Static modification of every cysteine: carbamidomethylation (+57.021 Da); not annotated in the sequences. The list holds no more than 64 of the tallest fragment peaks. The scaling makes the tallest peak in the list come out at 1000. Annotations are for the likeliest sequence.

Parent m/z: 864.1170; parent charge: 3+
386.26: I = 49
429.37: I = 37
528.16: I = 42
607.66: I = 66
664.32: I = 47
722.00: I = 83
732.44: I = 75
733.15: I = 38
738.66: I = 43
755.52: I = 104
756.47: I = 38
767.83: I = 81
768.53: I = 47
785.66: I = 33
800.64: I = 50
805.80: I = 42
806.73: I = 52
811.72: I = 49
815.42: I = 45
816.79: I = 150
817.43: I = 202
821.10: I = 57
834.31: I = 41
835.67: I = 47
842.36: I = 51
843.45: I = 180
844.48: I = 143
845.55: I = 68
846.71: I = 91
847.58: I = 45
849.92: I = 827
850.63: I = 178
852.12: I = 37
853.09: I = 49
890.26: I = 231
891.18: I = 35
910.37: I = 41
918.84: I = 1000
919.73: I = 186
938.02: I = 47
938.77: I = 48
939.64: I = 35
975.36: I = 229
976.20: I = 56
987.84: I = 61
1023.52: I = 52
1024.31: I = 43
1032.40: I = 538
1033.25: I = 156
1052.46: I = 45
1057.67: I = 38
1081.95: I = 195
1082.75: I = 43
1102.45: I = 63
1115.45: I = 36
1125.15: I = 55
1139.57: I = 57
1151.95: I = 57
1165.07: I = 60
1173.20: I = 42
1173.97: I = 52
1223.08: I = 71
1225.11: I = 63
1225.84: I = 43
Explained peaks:
- b4, 429.37
- y13^2, 732.44
- b7, 755.52
- b7 iso1, 756.47
- y14^2 or b14^2, 767.83
- y23^3, 816.79
- y16^2, 890.26
- y17^2, 918.84
- y18^2, 975.36
- y19^2, 1032.40
- y10, 1057.67
- y20^2, 1081.95
- b22^2, 1173.20
Top hit: [Carbamyl]-VGNDVNIGPFAHIRPDSVIGNEVK (likely, 75%)
Neutral mass: 2589.329 Da

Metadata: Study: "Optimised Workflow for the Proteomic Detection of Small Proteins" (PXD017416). Organism: Bacillus subtilis subsp. subtilis str. 168. Sample conditions: strain: 168 trp+; material: cells; extract: Lys-C digest; method: LTQ Orbitrap Elite, CID. For these spectra the fragmentation method was CID. Low-resolution MS/MS; allow 0.5 m/z on fragment masses.